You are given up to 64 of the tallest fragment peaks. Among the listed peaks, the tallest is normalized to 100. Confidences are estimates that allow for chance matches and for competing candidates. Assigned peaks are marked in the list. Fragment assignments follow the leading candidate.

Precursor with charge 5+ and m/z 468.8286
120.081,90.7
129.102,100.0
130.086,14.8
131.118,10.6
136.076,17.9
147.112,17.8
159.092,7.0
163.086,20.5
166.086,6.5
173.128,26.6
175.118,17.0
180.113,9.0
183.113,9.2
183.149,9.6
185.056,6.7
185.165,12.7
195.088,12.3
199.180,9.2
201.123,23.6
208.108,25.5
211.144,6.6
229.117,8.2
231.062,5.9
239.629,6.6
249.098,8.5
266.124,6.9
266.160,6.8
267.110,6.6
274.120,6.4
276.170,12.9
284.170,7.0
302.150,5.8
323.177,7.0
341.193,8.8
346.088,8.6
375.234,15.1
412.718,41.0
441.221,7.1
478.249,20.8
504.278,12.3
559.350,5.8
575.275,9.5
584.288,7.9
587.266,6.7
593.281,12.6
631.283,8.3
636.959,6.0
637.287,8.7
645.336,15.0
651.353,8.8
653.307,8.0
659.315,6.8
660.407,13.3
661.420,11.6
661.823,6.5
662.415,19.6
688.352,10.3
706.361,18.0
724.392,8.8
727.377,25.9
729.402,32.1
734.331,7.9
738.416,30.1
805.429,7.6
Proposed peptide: none found

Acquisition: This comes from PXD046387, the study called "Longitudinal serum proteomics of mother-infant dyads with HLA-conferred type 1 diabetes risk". The origin of the sample is Homo sapiens. Conditions of this sample: material: serum; clinical group: HLA-conferred type 1 diabetes risk; time: time of delivery. Protease: trypsin. Acquired on Q Exactive HF with HCD.